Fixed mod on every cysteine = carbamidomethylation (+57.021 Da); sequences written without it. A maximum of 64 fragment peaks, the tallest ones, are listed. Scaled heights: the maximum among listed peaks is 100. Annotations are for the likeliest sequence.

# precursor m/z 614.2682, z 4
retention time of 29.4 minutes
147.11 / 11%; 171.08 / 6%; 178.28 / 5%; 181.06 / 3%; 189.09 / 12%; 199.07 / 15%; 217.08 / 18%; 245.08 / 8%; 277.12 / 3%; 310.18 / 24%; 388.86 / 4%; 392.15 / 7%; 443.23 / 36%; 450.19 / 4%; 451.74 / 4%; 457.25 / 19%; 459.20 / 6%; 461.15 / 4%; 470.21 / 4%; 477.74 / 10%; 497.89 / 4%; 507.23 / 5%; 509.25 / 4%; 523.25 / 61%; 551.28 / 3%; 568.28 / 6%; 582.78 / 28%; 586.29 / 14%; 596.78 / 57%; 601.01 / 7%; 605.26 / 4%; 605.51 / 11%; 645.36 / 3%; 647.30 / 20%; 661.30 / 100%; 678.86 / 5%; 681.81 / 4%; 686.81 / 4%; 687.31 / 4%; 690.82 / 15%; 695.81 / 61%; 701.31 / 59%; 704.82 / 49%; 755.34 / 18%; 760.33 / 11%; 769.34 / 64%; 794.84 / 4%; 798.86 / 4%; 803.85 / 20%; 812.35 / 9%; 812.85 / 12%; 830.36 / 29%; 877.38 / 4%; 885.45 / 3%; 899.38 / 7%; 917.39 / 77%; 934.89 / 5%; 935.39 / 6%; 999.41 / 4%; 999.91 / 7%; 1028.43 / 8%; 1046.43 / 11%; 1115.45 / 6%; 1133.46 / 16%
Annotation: {"147.11": "y1", "310.18": "y2", "457.25": "y3", "586.29": "y4", "701.31": "y5", "830.36": "y6", "917.39": "y7", "459.20": "y7^2", "1046.43": "y8", "1133.46": "y9", "885.45": "b7", "443.23": "b7^2", "523.25": "b8^2", "596.78": "b9^2", "661.30": "b10^2", "704.82": "b11^2", "470.21": "b11^3", "769.34": "b12^2", "812.85": "b13^2", "877.38": "b14^2", "934.89": "b15^2", "999.41": "b16^2", "568.28": "y4-18", "812.35": "y6-18", "899.38": "y7-18", "450.19": "y7-18^2", "1028.43": "y8-18", "1115.45": "y9-18", "695.81": "b11-18^2", "760.33": "b12-18^2", "803.85": "b13-18^2", "189.09": "ES-28 internal", "199.07": "ES-18 internal", "217.08": "ES internal", "245.08": "ED internal", "277.12": "FE internal", "392.15": "DEF internal", "461.15": "ESED internal", "935.39": "b15^2+i", "999.91": "b16^2+i"}
Interpretation: LRTNREDCFESESEDEFYK
Match confidence: high
PTMs: only the fixed ones
Formula: C103H152N28O40S
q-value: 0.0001
Protein match: G-protein coupled receptor-associated sorting protein 2 (GPRASP2, Q96D09)
Organism: Homo sapiens
Precursor neutral mass: 2453.044 Da

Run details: Species in the dataset: Homo sapiens and Mus musculus. Experimental condition: genotype: JMJD5 wild type. Proteolysis was carried out with trypsin. Acquired on Orbitrap Fusion Lumos with HCD.